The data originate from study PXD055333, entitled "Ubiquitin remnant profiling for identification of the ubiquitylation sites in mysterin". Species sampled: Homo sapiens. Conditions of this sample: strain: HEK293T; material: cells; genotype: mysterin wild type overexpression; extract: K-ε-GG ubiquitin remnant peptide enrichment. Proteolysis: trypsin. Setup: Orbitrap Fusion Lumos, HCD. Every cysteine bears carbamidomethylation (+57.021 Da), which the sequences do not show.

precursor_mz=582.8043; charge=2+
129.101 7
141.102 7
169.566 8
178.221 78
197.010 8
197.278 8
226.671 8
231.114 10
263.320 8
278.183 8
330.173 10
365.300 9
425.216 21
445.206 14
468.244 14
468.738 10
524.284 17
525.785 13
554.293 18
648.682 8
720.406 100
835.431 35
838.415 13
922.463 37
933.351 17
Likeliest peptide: K[GG]SDPVVSYR
Estimated confidence: 99%
PTMs: a diglycine remnant of ubiquitin on K1
Molecular formula: C50H81N15O17
Mass error: +0.5 ppm
Intensity explained: 48%
Bonds covered: 5 of 8
Protein match: Elongation factor 2 (EEF2, P13639)
Order not shown by the fragments: P4-V5, S7-R9
Matched peaks:
mz,ion
330.173,b2
425.216,y3
445.206,b3
524.284,y4
720.406,y6
835.431,y7
922.463,y8